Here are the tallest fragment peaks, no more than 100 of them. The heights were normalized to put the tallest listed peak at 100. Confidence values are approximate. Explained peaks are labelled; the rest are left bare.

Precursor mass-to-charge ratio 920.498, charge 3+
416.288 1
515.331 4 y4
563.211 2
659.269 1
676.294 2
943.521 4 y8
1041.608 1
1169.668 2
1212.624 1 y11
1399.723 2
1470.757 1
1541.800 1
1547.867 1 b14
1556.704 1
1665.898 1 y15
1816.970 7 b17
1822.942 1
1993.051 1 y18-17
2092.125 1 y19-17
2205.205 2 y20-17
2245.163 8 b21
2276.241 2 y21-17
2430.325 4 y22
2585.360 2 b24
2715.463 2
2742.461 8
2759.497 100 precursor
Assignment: SIEHALVTSRPTVRPGDAEIDQLVR (0.90)
Modified residues: none; Chemical formula: C118H199N37O39; Calculated mass: 2758.4726 Da; Intensity explained: 83%; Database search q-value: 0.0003; Source protein: Pyruvate dehydrogenase (Ubiquinone) (poxB, A0ABY3YVT6); Species: Streptomyces rimosus; Neutral mass: 2758.472 Da; Residues the ladder does not order: S1-E3, H4-R10, P11-R14, P15-D17, A18-D21, Q22-V24

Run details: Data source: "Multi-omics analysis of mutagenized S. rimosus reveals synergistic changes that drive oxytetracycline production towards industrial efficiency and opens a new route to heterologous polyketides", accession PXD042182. The sample was prepared from Streptomyces rimosus subsp. rimosus. Proteins were proteolysed with trypsin. The instrument used was Q Exactive HF. Multiply charged fragments may be listed at their singly charged m/z, since the data were charge-deconvoluted.